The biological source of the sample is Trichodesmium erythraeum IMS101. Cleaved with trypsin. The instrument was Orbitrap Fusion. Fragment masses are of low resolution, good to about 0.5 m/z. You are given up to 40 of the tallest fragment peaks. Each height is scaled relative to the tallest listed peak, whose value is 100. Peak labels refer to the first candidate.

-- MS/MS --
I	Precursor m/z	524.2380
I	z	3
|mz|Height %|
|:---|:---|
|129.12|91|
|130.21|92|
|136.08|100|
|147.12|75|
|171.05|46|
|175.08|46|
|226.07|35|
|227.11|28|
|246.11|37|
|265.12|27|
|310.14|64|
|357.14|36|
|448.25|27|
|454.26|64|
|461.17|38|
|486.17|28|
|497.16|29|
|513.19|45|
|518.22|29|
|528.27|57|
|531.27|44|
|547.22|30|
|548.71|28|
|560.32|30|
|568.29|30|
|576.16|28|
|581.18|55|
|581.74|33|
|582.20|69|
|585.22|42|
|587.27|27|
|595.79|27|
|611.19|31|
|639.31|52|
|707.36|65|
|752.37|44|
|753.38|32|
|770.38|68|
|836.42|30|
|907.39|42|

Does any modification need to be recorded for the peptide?
Yes. What should be reported: oxidation on M3.

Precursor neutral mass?
Using (m/z − 1.00728) × 3, the mass is 1569.692 Da.

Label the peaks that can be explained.
129.12 -> y_1-18, 136.08 -> imm(Y), 147.12 -> y_1, 226.07 -> b_2-18, 265.12 -> y_4^2, 310.14 -> y_2, 454.26 -> y_7^2, 518.22 -> precursor-18^3, 528.27 -> y_4, 547.22 -> y_8^2, 548.71 -> b_9-18^2, 770.38 -> y_6, 907.39 -> y_7

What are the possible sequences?
QDM[+15.9949]SWHLEAFYK
Confidence: very strong, 99%

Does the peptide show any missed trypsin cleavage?
No missed sites.

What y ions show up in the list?
y1, y2, y4, y6, y7 and y8.

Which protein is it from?
Carbohydrate-selective porin OprB (Tery_1234, Q116J0), residues 589 to 600.